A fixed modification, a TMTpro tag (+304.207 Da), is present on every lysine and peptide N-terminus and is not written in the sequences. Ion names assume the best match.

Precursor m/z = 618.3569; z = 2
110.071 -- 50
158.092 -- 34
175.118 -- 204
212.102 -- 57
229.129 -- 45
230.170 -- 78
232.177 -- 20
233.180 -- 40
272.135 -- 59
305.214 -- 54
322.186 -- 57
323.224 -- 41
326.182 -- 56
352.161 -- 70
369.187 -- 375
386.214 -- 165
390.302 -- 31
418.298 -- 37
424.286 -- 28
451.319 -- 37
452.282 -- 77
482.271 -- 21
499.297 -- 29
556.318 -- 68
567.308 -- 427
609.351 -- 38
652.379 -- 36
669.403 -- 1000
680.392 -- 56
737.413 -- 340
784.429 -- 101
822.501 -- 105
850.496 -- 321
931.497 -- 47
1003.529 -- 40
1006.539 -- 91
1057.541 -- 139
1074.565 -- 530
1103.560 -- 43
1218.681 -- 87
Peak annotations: 175.118: y1, 386.214: y3, 499.297: y4, 556.318: y5, 669.403: y6, 784.429: y7, 452.282: b1, 567.308: b2, 680.392: b3, 737.413: b4, 850.496: b5, 158.092: y1-NH3, 272.135: y2-NH3, 369.187: y3-NH3, 482.271: y4-NH3, 652.379: y6-NH3, 424.286: a1, 822.501: a5, 609.351: prec-H2O^2, 212.102: PN internal, 305.214: intact tag
Interpretation: FDLGLPNR (confident, 99%)
Formula: C50[13C]7H91N13[15N]2O15
Bond coverage: 6 of 7
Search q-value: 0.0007
Protein match: Isocitrate dehydrogenase [NADP], mitochondrial (Idh2, P54071)
Position in protein: 82-89
Precursor neutral mass: 1234.699 Da

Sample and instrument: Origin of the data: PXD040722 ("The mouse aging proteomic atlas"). The specimen is from Mus musculus. Conditions of this sample: strain: C57BL/6J; genotype: wild type; mixed in run: ages 6, 15, 24 and 30 months. For digestion, trypsin was used. Recorded on Orbitrap Fusion Lumos.